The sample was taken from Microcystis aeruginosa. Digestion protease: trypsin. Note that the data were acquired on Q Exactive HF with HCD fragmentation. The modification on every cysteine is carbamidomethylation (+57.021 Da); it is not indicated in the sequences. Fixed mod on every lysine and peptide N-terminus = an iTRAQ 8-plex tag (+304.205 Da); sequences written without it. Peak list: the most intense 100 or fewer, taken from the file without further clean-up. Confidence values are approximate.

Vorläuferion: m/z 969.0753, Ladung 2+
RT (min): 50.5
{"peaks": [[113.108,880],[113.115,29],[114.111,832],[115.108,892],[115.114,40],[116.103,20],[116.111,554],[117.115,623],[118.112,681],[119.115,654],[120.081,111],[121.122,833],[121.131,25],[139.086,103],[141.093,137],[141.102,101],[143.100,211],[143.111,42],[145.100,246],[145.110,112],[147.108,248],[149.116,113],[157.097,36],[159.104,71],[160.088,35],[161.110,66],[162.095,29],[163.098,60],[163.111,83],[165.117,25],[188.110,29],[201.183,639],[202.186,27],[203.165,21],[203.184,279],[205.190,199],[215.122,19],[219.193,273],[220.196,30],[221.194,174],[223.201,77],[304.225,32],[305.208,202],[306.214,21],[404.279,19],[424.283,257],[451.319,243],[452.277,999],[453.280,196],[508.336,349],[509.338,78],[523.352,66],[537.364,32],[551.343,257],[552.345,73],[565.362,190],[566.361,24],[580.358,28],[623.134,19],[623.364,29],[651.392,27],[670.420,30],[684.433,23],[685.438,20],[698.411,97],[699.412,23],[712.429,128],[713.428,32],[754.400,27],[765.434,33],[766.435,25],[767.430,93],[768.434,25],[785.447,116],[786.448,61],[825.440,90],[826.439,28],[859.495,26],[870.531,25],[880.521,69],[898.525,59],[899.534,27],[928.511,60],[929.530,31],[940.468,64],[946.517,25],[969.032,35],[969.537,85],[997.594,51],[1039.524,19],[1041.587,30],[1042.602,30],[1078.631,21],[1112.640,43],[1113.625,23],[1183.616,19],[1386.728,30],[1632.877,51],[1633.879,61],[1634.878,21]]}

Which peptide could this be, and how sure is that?
FIFFSILNAEK
Confidence: probable, 90%

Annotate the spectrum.
113.108 reporter ion, 113.115 reporter ion, 114.111 reporter ion, 115.108 reporter ion, 115.114 reporter ion, 116.103 reporter ion, 116.111 reporter ion, 117.115 reporter ion, 118.112 reporter ion, 119.115 reporter ion, 121.122 reporter ion, 305.208 whole tag, 306.214 whole tag M+1, 424.283 a1, 451.319 y1, 452.277 b1, 453.280 b1 M+1, 537.364 a2, 565.362 b2, 566.361 b2 M+1, 580.358 y2, 651.392 y3, 684.433 a3, 685.438 a3 M+1, 712.429 b3, 713.428 b3 M+1, 765.434 y4, 766.435 y4 M+1, 859.495 b4, 928.511 b5-H2O, 946.517 b5, 1078.631 y7

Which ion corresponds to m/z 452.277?
The annotation at m/z 452.277 is b1, which stands for the first residue (F), charge 1+.

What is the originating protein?
Chaperon-like protein for quinone binding in photosystem II (MAE_06730, B0JPI4), residues 105 to 115.

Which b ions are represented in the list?
b1, b2, b3, b4 and b5.